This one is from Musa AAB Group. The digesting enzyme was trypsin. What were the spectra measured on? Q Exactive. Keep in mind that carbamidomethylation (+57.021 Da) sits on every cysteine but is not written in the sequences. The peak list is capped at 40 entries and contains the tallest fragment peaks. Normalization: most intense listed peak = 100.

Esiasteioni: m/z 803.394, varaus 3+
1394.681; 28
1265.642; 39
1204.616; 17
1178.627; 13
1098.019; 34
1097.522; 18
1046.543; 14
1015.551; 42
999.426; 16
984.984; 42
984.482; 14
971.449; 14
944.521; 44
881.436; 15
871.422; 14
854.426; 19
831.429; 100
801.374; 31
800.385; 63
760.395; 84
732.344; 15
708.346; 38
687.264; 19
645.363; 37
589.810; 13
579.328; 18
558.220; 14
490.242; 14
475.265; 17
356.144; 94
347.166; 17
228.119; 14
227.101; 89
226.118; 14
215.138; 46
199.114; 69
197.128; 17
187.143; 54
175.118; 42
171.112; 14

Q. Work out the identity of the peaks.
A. {"y1 +R": 175.118, "y3 +GD": 347.166, "y4 +K": 475.265, "y6 +AV": 645.363, "y7 +D": 760.395, "y8 +A": 831.429, "y9 +L": 944.521, "y10 +A": 1015.551, "y11 +Y": 1178.627, "y11++": 589.810, "y12 +S": 1265.642, "y13 +E": 1394.681, "y16++ +AEL": 854.426, "y18++ +EM": 984.482, "y20++ +PE": 1097.522, "b2 +LT": 215.138, "b2-H2O": 197.128, "a2": 187.143, "AV internal": 171.112, "PE internal": 227.101, "PEE internal": 356.144, "PEEMA internal": 558.220, "PEEMAE internal": 687.264, "y20++ isotope": 1098.019}

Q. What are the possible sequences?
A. LTPEEMAELESYALADAVKGDR
Probability: 99%

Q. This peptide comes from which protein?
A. (wild Malaysian banana) hypothetical protein (GSMUA_270900.1, A0A8D6ZZD2, Musa acuminata), residues 300 to 321.